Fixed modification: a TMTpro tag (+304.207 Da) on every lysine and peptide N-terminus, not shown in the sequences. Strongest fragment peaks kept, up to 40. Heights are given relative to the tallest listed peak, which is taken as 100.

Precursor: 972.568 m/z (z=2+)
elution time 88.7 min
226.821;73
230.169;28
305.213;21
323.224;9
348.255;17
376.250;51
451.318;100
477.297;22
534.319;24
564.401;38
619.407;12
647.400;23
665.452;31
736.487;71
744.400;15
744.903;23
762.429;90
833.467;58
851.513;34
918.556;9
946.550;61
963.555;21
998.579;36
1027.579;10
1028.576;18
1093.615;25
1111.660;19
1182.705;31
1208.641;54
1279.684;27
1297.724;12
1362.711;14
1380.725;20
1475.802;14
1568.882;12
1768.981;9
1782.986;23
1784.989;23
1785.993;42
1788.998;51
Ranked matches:
1. ATGLDALFDATIK [50%]
2. ATGLDALFDATLK [50%]
Mass alone cannot separate the I and L versions.
Precursor neutral mass: 1943.121 Da
Matched peaks for the leading candidate:
ion	m/z
intact tag	305.213
a1+	348.255
b1+	376.250
y1+	451.318
b2+	477.297
b3+	534.319
y2+	564.401
a4+	619.407
b4+	647.400
y3+	665.452
y4+	736.487
b5+	762.429
b6+	833.467
y5+	851.513
a7+	918.556
b7+	946.550
precursor-H2O++	963.555
y6+	998.579
b8+	1093.615
y7+	1111.660
y8+	1182.705
b9+	1208.641
b10+	1279.684
y9+	1297.724
b11-H2O+	1362.711
b11+	1380.725
b12-H2O+	1475.802
y12+	1568.882

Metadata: Peptides were generated by digestion with trypsin. Spectra from Orbitrap Fusion Lumos.